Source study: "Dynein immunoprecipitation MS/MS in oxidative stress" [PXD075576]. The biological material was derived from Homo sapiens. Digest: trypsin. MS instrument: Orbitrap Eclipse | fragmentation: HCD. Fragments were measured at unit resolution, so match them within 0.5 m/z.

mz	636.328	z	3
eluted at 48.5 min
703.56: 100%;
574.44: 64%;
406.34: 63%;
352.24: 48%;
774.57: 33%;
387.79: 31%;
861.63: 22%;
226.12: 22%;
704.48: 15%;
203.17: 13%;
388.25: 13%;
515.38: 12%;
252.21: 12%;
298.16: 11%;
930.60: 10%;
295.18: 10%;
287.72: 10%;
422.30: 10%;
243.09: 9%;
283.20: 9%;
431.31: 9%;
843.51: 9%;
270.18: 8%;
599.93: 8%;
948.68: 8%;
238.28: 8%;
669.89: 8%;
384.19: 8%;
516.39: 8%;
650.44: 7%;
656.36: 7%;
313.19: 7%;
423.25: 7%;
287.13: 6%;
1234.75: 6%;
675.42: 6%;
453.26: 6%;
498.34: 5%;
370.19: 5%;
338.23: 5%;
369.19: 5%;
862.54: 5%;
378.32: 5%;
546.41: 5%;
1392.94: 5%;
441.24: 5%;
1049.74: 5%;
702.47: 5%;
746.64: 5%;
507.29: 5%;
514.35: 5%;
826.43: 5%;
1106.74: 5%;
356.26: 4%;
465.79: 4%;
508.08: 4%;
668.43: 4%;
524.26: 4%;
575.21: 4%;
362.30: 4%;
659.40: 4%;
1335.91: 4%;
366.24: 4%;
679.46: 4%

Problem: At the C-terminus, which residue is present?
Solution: L/I (leucine or isoleucine).

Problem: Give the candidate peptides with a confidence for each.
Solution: [TMTpro]-TPAEASSTGQTGPQSAL
P(correct): 0.99

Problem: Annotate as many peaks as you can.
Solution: 703.56 (b4), 574.44 (b3), 406.34 (b1), 352.24 (b4^2), 774.57 (b5), 387.79 (b5^2), 861.63 (b6), 704.48 (b4+i), 203.17 (y2), 515.38 (y5), 252.21 (b2^2), 930.60 (b7-H2O), 287.72 (b3^2), 431.31 (b6^2), 843.51 (b6-H2O), 948.68 (b7), 1234.75 (b10), 498.34 (y5-NH3), 862.54 (b6+i), 378.32 (a1), 546.41 (a3), 1392.94 (b12), 1049.74 (b8), 1106.74 (b9), 668.43 (b11^2), 659.40 (b11-H2O^2), 1335.91 (b11)

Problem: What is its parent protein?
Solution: Small ribosomal subunit protein mS40 (MRPS18B, Q9Y676), residues 242 to 258.

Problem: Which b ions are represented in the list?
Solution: b1, b2, b3, b4, b5, b6, b7, b8, b9, b10, b11 and b12.

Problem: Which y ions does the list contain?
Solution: y2 and y5.